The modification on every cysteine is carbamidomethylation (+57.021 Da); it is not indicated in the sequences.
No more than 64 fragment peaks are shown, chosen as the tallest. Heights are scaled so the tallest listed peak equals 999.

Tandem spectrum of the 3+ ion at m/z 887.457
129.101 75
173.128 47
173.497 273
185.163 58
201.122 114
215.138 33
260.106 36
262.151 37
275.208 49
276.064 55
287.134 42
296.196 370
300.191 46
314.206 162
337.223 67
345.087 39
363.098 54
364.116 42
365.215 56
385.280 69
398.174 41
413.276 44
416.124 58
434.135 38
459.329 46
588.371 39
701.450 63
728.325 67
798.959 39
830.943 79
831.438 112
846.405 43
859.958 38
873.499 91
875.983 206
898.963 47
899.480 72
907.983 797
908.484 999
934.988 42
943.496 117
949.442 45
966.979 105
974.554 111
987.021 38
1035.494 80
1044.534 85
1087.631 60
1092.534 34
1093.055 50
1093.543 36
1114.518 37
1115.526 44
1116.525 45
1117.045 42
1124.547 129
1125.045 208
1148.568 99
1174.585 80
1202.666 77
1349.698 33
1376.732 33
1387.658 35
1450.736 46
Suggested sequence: LSLVCDSAPGPITM[Oxidation]DLTGDLEALKK (prob. 0.99)
Modifications: oxidation on M14; Formula: C114H194N28O40S2; Calculated monoisotopic mass: 2659.3449 Da; Explained intensity: 76%; Backbone bonds with an ion: 18 of 24; Species: Mus musculus; Measured neutral mass: 2659.349 Da
Peak labels:
ion	m/z
y17^2 isotope	908.484
y17^2	907.983
b3-H2O	296.196
y21^2 isotope	1125.045
y17-CH4SO^2	875.983
b3	314.206
y21^2	1124.547
y18^2	943.496
b2	201.122
y15^2 isotope	831.438
y9	974.554
y8	873.499
y20^2	1044.534
y15^2	830.943
y11	1202.666
y1-H2O	129.101
y17-NH3^2	899.480
a4	385.280
y6	701.450
y10	1087.631
int CD	276.064
int CDS	363.098
y2	275.208
y17-H2O^2	898.963
a2	173.128
int SLV	300.191
y13	1450.736
y4	459.329
b4	413.276
y21-H2O^2	1115.526
b8	846.405
y18-NH3^2	934.988
int TM[Oxidation]D	364.116
y5	588.371
int CDS-H2O	345.087
int CDSA	434.135
y19^2	987.021
int VC	260.106
y12	1349.698
int IT	215.138

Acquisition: Organism of origin: Mus musculus. Cells lysed in 4% sodium deoxycholate, reduced with DTT, alkylated with iodoacetamide, trypsin digested overnight, SDC removed by TFA precipitation, desalted on Oasis HLB µElution plate; LC-MS/MS on Orbitrap Fusion Lumos. Proteins were cut into peptides with trypsin. MS/MS on Orbitrap Fusion Lumos, fragmentation by HCD.